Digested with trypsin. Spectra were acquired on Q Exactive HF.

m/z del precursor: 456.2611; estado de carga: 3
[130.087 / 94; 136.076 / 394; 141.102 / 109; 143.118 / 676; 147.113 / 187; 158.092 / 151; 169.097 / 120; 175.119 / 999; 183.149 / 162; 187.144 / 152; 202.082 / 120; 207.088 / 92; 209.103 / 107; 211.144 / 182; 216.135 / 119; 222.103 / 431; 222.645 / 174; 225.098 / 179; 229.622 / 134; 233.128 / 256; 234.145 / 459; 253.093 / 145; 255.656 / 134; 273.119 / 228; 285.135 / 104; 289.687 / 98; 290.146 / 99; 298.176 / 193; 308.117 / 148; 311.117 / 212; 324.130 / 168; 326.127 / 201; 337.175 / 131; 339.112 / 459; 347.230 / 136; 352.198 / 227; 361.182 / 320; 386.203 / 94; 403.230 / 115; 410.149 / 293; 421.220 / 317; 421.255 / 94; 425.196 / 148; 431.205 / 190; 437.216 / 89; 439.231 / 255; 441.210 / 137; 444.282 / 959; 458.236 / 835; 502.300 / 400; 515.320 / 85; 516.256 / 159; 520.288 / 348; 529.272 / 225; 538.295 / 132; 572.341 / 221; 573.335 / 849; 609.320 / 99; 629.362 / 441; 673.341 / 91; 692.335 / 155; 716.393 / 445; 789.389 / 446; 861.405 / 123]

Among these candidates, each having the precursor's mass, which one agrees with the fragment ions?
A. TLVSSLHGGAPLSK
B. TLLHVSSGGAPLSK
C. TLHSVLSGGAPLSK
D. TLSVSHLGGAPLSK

Which one? C, TLHSVLSGGAPLSK. The b and y ion matches total 8 for A, 10 for B, 12 for C and 8 for D.

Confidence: near certain
Peak assignments:
* 130.087 = y(1)-NH3
* 147.113 = y(1)
* 187.144 = a(2)
* 202.082 = internal SGG
* 216.135 = y(2)-H2O
* 222.645 = y(4)²⁺
* 234.145 = y(2)
* 273.119 = internal SGGA
* 298.176 = internal PLS
* 347.230 = y(3)
* 352.198 = b(3)
* 421.220 = b(4)-H2O
* 439.231 = b(4)
* 444.282 = y(4)
* 515.320 = y(5)
* 520.288 = b(5)-H2O
* 538.295 = b(5)
* 572.341 = y(6)
* 629.362 = y(7)
* 716.393 = y(8)